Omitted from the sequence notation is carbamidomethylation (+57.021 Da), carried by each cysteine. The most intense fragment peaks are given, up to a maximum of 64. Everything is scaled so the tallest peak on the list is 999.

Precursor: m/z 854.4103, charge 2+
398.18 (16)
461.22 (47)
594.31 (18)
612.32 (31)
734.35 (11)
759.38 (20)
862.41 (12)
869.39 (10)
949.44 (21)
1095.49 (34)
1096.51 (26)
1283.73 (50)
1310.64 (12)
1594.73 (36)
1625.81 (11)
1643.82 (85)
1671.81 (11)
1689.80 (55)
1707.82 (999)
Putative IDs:
- LHM(+15.99)TIFSQSVSPCGK, probability 99%
Molecular formula: C73H118N20O23S2
Matched intensity: 83%
Bonds covered: 7 of 14
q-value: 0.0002
Taxon: Mus musculus
Residues the ladder does not order: H2-M3, T4-I5, S9-S11, P12-K15
What each peak is: 398.18 -> b_3, 461.22 -> y_4, 594.31 -> b_5-H2O, 612.32 -> b_5, 734.35 -> y_7, 759.38 -> b_6, 862.41 -> y_8, 949.44 -> y_9, 1096.51 -> y_10, 1310.64 -> y_12, 1594.73 -> y_14, 1707.82 -> p

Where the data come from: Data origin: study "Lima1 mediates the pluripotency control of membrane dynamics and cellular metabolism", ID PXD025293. The sample comes from Mus musculus. The proteins were cleaved with trypsin. The peptides were measured on timsTOF Pro. Charge deconvolution was applied to those fragments whose charge was readable.